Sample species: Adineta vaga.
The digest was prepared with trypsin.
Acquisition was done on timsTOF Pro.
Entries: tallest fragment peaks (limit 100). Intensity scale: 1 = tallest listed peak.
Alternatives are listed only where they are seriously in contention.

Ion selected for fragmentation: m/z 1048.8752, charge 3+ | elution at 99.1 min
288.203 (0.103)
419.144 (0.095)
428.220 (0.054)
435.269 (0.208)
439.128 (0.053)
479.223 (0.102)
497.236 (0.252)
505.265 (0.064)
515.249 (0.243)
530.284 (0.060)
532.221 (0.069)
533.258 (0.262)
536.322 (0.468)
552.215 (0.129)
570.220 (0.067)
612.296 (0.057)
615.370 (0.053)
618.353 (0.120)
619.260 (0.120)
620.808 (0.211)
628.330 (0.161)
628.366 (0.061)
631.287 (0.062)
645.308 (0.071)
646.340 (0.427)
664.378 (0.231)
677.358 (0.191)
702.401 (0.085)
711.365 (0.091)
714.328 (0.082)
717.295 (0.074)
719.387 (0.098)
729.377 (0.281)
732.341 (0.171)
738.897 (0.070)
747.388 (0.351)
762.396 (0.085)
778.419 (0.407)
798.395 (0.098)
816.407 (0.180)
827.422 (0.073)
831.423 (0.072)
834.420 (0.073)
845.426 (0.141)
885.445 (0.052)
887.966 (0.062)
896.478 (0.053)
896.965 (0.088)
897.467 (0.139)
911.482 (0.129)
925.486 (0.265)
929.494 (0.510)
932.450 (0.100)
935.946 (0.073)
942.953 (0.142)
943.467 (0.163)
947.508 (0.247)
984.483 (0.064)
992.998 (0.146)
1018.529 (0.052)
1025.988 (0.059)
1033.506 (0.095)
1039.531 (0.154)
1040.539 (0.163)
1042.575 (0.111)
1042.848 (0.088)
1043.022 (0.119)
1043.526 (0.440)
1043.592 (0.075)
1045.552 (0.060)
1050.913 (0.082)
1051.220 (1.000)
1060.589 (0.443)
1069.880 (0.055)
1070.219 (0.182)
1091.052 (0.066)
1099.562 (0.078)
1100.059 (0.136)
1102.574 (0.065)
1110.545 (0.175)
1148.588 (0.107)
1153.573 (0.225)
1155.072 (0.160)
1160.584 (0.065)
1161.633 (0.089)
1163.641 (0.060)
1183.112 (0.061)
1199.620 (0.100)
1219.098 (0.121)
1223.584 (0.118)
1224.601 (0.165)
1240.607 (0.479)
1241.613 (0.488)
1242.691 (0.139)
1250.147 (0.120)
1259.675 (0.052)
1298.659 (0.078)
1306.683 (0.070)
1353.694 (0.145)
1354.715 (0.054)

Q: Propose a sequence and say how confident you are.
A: SSASSLLTSLITVDTSDVILN[+0.9840]TFNQTFLR, probability 90%

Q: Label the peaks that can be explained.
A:
y2	288.203
y3	435.269
y8-NH3²⁺	505.265
b6-H2O	515.249
b6	533.258
y4	536.322
b7-H2O	628.330
b7	646.340
y5	664.378
a8	719.387
b8-H2O	729.377
b8	747.388
y6	778.419
b9-H2O	816.407
b9	834.420
y15²⁺	885.445
y7	925.486
b10-H2O	929.494
y16²⁺	942.953
b10	947.508
b11-H2O	1042.575
y18²⁺	1043.022
b11	1060.589
y19-NH3²⁺	1091.052
y19²⁺	1099.562
y19²⁺ isotope	1100.059
b12	1161.633
y21²⁺	1199.620
b13-H2O	1242.691
y22²⁺	1250.147
y23²⁺	1306.683
y24-NH3²⁺	1354.715

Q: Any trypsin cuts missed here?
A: Missed sites: 0.

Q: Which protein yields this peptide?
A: Nuclear pore complex protein Nup205-like protein (IZO911_LOCUS21586, A0A814M5T1, Adineta steineri), residues 1393 to 1421; it is shared, with other genes numbering 3.